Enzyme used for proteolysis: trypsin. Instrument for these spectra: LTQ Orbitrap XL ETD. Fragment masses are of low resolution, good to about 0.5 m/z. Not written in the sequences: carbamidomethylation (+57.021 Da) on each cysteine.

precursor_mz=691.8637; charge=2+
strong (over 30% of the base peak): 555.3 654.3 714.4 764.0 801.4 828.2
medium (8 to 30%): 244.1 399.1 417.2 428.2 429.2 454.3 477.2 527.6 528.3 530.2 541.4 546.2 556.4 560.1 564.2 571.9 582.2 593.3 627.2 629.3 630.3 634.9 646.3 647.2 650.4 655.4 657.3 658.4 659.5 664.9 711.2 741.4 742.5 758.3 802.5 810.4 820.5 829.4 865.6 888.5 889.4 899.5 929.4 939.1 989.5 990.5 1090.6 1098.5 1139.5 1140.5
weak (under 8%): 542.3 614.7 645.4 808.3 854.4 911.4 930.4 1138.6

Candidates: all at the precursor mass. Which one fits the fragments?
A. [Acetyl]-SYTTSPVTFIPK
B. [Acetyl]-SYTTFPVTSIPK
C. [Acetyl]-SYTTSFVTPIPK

Answer: C
Series b and y, matched ions: 9 for A, 9 for B and 14 for C.

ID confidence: 0.85
Fragment annotation:
y5	555.3
y6	654.3
y7	801.4
b7	828.2
y8	888.5
y4	454.3
y9	989.5
b8	929.4
b10	1139.5
y2	244.1
y6+i	655.4
y9+i	990.5
b10+i	1140.5
b6-H2O	711.2
y8+i	889.4
y7+i	802.5
b5	582.2
b5-H2O	564.2
y10	1090.6
b7+i	829.4
b4-H2O	477.2
b7-H2O	810.4
y5+i	556.4
b8-H2O	911.4
b8+i	930.4